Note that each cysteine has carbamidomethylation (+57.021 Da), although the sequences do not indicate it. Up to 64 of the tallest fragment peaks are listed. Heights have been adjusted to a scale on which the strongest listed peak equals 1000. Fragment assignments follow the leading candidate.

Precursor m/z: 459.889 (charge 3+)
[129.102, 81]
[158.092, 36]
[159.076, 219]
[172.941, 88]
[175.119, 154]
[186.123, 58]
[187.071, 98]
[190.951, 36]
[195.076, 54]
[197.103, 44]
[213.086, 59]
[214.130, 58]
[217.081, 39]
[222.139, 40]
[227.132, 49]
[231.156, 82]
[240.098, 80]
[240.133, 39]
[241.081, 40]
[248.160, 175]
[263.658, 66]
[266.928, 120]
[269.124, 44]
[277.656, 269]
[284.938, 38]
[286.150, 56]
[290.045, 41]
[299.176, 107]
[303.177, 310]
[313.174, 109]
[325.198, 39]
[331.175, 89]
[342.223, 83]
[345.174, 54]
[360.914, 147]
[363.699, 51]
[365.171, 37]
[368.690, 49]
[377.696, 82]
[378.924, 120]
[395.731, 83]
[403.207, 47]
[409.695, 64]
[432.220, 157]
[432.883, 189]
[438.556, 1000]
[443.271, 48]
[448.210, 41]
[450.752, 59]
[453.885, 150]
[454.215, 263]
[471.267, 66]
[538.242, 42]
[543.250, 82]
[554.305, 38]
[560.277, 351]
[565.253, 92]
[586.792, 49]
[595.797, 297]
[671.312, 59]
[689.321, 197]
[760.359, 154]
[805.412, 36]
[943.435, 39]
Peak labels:
mz,ion
158.09,y1-NH3+
175.12,y1+
197.10,b2-NH3+
214.13,b2+
227.13,b4-H2O++
286.15,y2-NH3+
303.18,y2+
325.20,b3-NH3+
342.22,b3+
345.17,b6++
409.70,b7++
432.22,y3+
438.56,parent-CH4SO+++
443.27,a4+
453.89,parent-H2O+++
454.22,parent-NH3+++
471.27,b4+
538.24,b9++
543.25,y4-NH3+
554.31,b5-CH4SO+
560.28,y4+
671.31,y5-H2O+
689.32,y5+
760.36,y6+
Top hit: RGKEM[+15.9949]AEQEQR, high, 99%
Molecular formula: C53H92N20O21S | Precursor neutral mass: 1376.645 Da

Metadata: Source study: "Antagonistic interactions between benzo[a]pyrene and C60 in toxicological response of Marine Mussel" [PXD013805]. Organism: Mytilus galloprovincialis. Experimental condition: material: digestive gland. The proteins were cleaved with trypsin. These spectra were measured on LTQ Orbitrap Velos.